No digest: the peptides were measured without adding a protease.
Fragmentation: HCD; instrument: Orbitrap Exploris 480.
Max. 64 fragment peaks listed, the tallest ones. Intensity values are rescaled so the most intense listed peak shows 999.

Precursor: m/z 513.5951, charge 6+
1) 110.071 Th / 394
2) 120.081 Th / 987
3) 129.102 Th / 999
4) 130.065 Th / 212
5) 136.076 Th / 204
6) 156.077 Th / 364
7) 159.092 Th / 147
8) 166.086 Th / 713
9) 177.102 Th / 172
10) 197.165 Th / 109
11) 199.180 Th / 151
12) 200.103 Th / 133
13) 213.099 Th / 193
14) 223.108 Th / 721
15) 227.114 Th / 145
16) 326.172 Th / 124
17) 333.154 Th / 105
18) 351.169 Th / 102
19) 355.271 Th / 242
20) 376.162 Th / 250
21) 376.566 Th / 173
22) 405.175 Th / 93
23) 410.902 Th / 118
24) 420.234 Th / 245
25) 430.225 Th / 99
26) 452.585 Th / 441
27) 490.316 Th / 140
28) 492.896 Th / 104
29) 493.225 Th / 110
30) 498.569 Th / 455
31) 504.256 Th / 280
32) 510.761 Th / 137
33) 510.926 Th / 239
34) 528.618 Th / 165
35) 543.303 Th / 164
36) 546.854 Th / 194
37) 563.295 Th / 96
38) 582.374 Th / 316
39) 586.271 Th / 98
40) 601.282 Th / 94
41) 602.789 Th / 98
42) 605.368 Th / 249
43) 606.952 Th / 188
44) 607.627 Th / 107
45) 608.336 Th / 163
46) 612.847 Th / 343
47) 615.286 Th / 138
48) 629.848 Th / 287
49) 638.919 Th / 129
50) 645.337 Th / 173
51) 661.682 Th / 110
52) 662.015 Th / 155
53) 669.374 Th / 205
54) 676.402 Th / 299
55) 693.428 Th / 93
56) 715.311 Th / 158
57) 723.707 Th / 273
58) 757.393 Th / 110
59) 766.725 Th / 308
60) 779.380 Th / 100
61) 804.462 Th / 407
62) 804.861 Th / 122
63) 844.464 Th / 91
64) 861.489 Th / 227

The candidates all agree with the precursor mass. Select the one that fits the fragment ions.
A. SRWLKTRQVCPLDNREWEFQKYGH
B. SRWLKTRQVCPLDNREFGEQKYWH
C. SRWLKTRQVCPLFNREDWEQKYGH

A; SRWLKTRQVCPLDNREWEFQKYGH. Matched b and y ion counts: 17 for A, 11 for B and 11 for C.

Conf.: high
Marked peaks:
156.077	y1 +H
213.099	y2 +G
376.162	y3 +Y
504.256	y4 +K
779.380	y6 +FQ
498.569	y11+++
804.861	y12++ +D
606.952	y14+++ +PL
430.225	b3 +SRW
543.303	b4 +L
629.848	b10++
420.234	b10+++
452.585	b11+++ +P
528.618	b13+++ +LD
661.682	b16+++ +NRE
723.707	b17+++ +W
766.725	b18+++ +E
615.286	y5-NH3
227.114	b2-NH3
669.374	b11-H2O++
510.761	parent-NH3^6
326.172	internal PLD
405.175	internal EFQ
586.271	internal NREW
110.071	Imm-H
120.081	Imm-F
136.076	Imm-Y
159.092	Imm-W
510.926	parent-NH3^6 iso1
662.015	b16+++ iso1
Probable co-eluting peptide: KIISYAQGF (2+), giving y1 166.086, y2 223.108, y3 351.169, b3 355.271, b5 605.368, b6 676.402, b7 804.462, b8 861.489